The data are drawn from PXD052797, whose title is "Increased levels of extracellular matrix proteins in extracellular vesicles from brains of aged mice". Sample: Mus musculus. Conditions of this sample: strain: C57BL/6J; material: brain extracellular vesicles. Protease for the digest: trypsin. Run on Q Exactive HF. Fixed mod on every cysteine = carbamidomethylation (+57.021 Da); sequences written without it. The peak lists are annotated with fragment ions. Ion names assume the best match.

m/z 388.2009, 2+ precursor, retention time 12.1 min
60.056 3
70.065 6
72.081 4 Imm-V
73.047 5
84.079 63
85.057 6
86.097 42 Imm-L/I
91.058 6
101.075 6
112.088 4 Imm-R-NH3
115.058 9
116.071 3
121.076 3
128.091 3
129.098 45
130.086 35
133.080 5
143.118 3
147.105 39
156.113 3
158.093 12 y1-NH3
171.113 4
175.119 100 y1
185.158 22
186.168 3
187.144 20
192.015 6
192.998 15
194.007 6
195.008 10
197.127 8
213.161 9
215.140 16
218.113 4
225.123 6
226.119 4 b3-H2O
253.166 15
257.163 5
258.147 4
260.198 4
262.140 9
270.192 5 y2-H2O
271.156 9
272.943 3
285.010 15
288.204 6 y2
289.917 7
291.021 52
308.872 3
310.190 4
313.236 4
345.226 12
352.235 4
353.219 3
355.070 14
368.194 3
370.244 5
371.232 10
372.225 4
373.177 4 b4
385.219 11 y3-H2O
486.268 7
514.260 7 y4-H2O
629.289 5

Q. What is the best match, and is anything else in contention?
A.
#1 SGVEDLR - 85%
#2 something else - 15%